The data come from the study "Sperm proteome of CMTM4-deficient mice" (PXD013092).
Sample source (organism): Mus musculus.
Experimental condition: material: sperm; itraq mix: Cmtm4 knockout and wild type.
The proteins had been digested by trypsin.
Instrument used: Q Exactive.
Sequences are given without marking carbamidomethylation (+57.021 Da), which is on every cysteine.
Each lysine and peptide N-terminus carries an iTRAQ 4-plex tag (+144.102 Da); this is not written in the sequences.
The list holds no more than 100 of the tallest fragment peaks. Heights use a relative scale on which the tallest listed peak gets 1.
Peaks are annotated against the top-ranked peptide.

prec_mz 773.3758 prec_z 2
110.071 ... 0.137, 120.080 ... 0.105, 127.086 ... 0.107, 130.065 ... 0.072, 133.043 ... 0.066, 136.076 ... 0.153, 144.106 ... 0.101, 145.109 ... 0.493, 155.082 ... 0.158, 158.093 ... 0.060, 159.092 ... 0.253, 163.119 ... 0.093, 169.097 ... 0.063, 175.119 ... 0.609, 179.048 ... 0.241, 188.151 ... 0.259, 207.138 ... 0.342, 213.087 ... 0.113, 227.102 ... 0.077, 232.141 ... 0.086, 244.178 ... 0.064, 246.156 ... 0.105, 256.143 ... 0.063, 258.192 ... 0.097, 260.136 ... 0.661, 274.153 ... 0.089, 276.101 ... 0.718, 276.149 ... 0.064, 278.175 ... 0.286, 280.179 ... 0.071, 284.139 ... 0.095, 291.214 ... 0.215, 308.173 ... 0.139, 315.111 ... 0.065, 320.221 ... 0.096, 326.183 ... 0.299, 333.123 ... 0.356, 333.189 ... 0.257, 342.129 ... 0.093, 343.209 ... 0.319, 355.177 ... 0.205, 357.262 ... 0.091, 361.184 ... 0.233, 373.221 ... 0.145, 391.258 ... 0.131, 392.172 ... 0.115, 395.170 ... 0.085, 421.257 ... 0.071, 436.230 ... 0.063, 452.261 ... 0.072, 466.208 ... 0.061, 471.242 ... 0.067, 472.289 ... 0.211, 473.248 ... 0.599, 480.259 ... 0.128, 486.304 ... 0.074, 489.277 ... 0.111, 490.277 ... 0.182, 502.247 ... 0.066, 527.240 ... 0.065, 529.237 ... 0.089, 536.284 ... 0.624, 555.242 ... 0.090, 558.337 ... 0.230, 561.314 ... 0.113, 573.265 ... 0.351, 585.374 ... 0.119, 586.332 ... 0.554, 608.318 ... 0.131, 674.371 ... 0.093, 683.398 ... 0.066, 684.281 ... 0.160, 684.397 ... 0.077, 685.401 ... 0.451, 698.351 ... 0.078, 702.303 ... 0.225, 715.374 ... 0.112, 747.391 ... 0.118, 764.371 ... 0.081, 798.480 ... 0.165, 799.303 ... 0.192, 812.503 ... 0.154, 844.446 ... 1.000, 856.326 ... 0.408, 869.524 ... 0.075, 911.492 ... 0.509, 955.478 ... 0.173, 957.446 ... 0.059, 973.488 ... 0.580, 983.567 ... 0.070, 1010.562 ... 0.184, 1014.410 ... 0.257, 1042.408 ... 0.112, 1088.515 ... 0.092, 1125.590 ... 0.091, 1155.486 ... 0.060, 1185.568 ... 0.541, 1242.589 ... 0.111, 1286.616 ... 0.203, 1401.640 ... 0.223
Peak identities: 844.446 [y7], 260.136 [b1], 175.119 [y1], 473.248 [y4-NH3], 973.488 [y8], 1185.568 [y10], 145.109 [whole tag], 573.265 [b4], 343.209 [y3], 326.183 [y3-NH3], 333.189 [a2], 159.092 [imm(W)], 361.184 [b2], 702.303 [b5], 355.177 [internal PWA], 1286.616 [y11], 490.277 [y4], 955.478 [y8-H2O], 747.391 [y6], 561.314 [y5], 246.156 [y2], 120.080 [imm(F)], 342.129 [internal PDE], 1088.515 [y9], 232.141 [a1], 764.371 [prec-H2O(2+)], 502.247 [internal PWAF], 158.093 [y1-NH3]
Candidate sequences:
* DTPDEPWAFPAR, 0.99
PTMs: only the fixed ones
Elemental formula: C68[13C]3H100N17[15N]O21
Calculated mass: 1544.7381 Da
Share of listed intensity explained: 41%
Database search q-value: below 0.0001
Source protein: Staphylococcal nuclease domain-containing protein 1 (Snd1, Q78PY7)
Location: 72-83
Protein's organism: Mus musculus
Precursor neutral mass: 1544.737 Da
Order not fixed by the main ion series: none